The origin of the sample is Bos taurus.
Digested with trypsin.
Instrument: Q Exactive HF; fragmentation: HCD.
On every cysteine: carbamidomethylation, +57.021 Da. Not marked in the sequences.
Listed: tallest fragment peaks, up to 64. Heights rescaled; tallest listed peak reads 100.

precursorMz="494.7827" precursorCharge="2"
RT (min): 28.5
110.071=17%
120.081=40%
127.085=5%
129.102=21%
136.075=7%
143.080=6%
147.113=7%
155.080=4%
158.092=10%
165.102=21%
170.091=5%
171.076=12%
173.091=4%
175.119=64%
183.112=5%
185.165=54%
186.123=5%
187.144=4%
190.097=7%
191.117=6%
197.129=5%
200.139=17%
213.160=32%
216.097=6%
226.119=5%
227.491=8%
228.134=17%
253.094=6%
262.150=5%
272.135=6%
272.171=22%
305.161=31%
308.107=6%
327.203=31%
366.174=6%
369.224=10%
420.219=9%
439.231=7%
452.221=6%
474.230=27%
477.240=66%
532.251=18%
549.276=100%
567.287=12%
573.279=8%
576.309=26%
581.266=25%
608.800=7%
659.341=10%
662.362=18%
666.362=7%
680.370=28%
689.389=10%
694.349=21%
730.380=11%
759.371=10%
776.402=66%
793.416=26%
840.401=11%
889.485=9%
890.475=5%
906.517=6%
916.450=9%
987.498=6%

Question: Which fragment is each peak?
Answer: [(175.119, "y1+ +R"), (452.221, "y3+ +YN"), (549.276, "y4+ +P"), (662.362, "y5+ +I"), (776.402, "y6+ +N"), (889.485, "y7+ +L"), (213.160, "b2+ +VL"), (327.203, "b3+ +N"), (158.092, "y1-NH3+"), (272.135, "y2-NH3+"), (532.251, "y4-NH3+"), (759.371, "y6-NH3+"), (185.165, "a2+"), (136.075, "immonium Y")]

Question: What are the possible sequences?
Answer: VLNIPYNR (prob. 0.99)